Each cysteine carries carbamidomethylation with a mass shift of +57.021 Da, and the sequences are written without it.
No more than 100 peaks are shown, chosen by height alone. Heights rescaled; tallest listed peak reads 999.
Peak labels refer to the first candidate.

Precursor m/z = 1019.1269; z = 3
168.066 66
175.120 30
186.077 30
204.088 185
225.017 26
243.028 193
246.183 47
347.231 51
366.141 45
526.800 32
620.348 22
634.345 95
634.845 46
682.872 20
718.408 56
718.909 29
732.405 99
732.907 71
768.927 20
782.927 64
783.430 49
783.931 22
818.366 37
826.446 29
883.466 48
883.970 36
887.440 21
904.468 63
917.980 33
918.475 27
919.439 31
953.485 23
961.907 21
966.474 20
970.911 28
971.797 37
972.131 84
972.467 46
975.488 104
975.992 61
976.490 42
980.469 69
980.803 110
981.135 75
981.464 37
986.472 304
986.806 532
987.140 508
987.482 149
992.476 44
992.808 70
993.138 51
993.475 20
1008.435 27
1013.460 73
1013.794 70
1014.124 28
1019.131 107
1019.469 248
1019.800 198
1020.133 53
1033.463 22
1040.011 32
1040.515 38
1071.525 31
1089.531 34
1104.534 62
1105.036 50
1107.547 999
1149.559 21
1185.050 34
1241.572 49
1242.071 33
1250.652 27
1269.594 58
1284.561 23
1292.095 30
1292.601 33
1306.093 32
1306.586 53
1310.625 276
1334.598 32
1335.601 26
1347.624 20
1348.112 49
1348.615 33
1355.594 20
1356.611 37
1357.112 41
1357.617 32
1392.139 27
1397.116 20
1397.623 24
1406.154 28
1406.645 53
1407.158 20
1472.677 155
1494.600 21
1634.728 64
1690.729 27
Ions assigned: 246.183 [y_2], 347.231 [y_3], 526.800 [b_9^2+], 634.345 [b_11^2+], 634.845 [b_11^2+ iso1], 682.872 [b_12^2+], 732.405 [b_13^2+], 732.907 [b_13^2+ iso1], 782.927 [b_14^2+], 783.430 [b_14^2+ iso1], 783.931 [b_14^2+ iso2], 826.446 [b_15^2+], 883.466 [b_16^2+], 883.970 [b_16^2+ iso1], 917.980 [b_17-H3PO4^2+], 918.475 [b_17-H3PO4^2+ iso1], 975.488 [b_18-H3PO4^2+], 975.992 [b_18-H3PO4^2+ iso1], 976.490 [b_18-H3PO4^2+ iso2], 986.472 [parent-H3PO4^3+], 986.806 [parent-H3PO4^3+ iso1], 987.140 [parent-H3PO4^3+ iso2], 987.482 [parent-H3PO4^3+ iso3], 1008.435 [y_8], 1013.460 [parent-NH3^3+], 1013.794 [parent-NH3^3+ iso1], 1014.124 [parent-NH3^3+ iso2], 1019.131 [parent^3+], 1019.469 [parent^3+ iso1], 1019.800 [parent^3+ iso2], 1020.133 [parent^3+ iso3], 1040.011 [b_19-H3PO4^2+], 1040.515 [b_19-H3PO4^2+ iso1], 1104.534 [b_20-H3PO4^2+], 1105.036 [b_20-H3PO4^2+ iso1], 1241.572 [b_22-H3PO4^2+], 1242.071 [b_22-H3PO4^2+ iso1], 1250.652 [b_11-NH3], 1306.093 [b_23-H3PO4^2+], 1306.586 [b_23-H3PO4^2+ iso1], 1356.611 [b_24-H3PO4^2+], 1357.112 [b_24-H3PO4^2+ iso1], 1357.617 [b_24-H3PO4^2+ iso2], 1406.154 [b_25-H3PO4^2+], 1406.645 [b_25-H3PO4^2+ iso1], 1407.158 [b_25-H3PO4^2+ iso2], 1494.600 [y_13-H3PO4], 1690.729 [y_15-H3PO4]
Possible peptides:
* TTPLRRPTETNPVTSNS(+79.97)DEECNETVK 0.90
* TTPLRRPTETNPVTS(+79.97)NSDEECNETVK 0.05
The doubt is over which residue is modified.
PTMs: phosphorylation on S17; Molecular formula: C120H200N37O52PS; Mass error: -0.4 ppm; Explained intensity: 52%; Backbone bonds with an ion: 10 of 25; Neutral mass: 3054.359 Da

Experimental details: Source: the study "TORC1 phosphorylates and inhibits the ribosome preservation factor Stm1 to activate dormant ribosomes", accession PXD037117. Organisms in this study: Saccharomyces cerevisiae and Homo sapiens. Sample conditions: extract: phosphopeptides (Fe(III)-IMAC enrichment). Instrument for these spectra: Orbitrap Fusion Lumos.